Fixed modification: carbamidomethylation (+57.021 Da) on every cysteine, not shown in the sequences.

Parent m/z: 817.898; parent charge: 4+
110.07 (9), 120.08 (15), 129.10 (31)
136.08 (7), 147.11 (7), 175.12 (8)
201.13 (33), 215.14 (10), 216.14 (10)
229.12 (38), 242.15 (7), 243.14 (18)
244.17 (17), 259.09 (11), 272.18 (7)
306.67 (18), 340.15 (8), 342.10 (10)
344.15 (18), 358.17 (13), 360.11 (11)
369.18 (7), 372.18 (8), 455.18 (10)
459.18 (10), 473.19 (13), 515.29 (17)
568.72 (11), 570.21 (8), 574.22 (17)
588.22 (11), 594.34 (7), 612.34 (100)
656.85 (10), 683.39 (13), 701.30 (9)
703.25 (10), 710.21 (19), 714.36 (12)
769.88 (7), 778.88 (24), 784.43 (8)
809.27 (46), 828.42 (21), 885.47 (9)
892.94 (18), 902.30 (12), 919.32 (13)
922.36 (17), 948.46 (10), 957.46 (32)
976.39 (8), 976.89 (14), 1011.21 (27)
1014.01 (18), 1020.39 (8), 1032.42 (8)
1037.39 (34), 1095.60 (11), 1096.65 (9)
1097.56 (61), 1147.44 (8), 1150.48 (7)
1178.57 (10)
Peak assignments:
- y1, 147.11
- y2, 244.17
- y5, 515.29
- y6, 612.34
- y6++, 306.67
- y8, 784.43
- y9, 885.47
- y11, 1097.56
- y13++, 656.85
- y14++, 714.36
- y15++, 778.88
- y16++, 828.42
- y17++, 892.94
- y18++, 957.46
- y19++, 1014.01
- y22++, 1178.57
- y1-H2O, 129.10
- y6-H2O, 594.34
- y15-H2O++, 769.88
- y18-H2O++, 948.46
- int DIE-H2O, 340.15
- int EDD-H2O, 342.10
- int DDL, 344.15
- int DIE, 358.17
- int EDD, 360.11
- int PPSS, 369.18
- int IEE, 372.18
- int DDLD, 459.18
- int DIED, 473.19
Ranking:
  VIDIEDDLDDVIEEVEDSKPDTTAPPSSPK (prob. 99%)
PTMs: none
Share of listed intensity explained: 52%
Bonds covered: 15 of 29
From protein: Calnexin (CANX, P27824)
Residues: 28-57
Protein's organism: Homo sapiens
Observed mass: 3267.563 Da
Order not fixed by the main ion series: V1-L8, D9-V11, S18-K19, P20-D21, T23-A24, P26-S28

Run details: The sample under study is from Homo sapiens. Method used for fragmentation: HCD.